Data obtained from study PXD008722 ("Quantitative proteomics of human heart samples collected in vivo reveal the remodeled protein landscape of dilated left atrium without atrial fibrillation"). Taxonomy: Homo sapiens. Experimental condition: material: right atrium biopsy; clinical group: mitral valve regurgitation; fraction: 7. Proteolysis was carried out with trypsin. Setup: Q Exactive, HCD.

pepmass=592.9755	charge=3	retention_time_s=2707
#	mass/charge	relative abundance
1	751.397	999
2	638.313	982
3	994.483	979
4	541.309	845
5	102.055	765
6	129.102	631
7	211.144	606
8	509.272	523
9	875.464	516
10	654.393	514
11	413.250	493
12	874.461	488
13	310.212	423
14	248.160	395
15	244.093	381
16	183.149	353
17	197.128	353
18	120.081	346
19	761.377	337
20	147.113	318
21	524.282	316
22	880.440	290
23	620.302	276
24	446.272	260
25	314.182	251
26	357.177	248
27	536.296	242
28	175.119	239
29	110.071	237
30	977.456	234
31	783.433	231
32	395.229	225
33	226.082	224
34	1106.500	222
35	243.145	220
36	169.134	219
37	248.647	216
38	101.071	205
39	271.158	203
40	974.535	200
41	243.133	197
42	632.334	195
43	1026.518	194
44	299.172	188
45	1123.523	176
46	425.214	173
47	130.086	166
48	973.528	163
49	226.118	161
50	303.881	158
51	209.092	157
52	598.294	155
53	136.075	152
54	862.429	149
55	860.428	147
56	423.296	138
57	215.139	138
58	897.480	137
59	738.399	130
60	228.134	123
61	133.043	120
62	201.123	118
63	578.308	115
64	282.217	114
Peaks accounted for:
147.113	y1 +K
248.160	y2 +T
395.229	y3 +F
509.272	y4 +N
638.313	y5 +E
751.397	y6 +L
880.440	y7 +E
994.483	y8 +N
1123.523	y9 +E
243.145	b2 +NK
314.182	b3 +A
413.250	b4 +V
541.309	b5 +Q
271.158	b5(2+)
654.393	b6 +L
783.433	b7 +E
897.480	b8 +N
1026.518	b9 +E
129.102	y1-H2O
130.086	y1-NH3
620.302	y5-H2O
862.429	y7-H2O
977.456	y8-NH3
1106.500	y9-NH3
226.118	b2-NH3
524.282	b5-NH3
215.139	LE-CO internal
226.082	EN-H2O internal
228.134	VQ internal
243.133	LE internal
244.093	EN internal
299.172	AVQ internal
357.177	LEN internal
101.071	imm Q
102.055	imm E
120.081	imm F
Rank 1: NKAVQLENELENFTK
Reliability: almost certain
Modified residues: none | Theoretical neutral mass: 1775.9054 Da | Precursor error: -0.4 ppm | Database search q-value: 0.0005 | Organism: Homo sapiens | Order not fixed by the main ion series: N1-K2